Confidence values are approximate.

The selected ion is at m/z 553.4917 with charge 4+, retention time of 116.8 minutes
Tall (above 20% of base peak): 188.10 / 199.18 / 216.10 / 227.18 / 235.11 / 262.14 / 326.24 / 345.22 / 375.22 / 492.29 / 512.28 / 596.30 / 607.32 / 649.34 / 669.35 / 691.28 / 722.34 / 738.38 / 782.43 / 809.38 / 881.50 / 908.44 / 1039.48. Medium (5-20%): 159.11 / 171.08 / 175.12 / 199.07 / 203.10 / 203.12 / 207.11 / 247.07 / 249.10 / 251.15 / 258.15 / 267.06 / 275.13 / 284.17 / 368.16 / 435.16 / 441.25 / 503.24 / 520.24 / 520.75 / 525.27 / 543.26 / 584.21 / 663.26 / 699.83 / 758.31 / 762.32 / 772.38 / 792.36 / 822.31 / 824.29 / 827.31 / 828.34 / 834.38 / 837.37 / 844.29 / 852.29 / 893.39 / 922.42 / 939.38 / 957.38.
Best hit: NTEAEHMDMLMVC[Carbamidomethyl]HHLDK
Reliability: 99%
Other possibilities: n/a
Modifications: carbamidomethylation on C13
Formula: C90H143N27O30S4
Theoretical neutral mass: 2209.9377 Da
Share of listed intensity explained: 28%
Species: Helicobacter pylori
Precursor neutral mass: 2209.938 Da
Stretches of unproven order: N1-T2, E3-L10, D17-K18
Annotated peaks: a2 = 188.10, b2-NH3 = 199.07, b2 = 216.10, y2 = 262.14, y3 = 375.22, internal C[Carbamidomethyl]HH = 435.16, internal HHLD = 503.24, y4 = 512.28, y8++ = 520.24, y5 = 649.34, y6 = 809.38, y7 = 908.44, y8 = 1039.48

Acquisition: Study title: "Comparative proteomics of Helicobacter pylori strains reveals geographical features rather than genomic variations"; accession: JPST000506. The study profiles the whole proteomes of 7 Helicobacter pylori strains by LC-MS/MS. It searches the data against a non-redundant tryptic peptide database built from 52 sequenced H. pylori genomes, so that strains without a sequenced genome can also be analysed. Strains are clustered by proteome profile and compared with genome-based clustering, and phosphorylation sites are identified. Experimental condition: organism: Helicobacter pylori. Digestion protease: trypsin.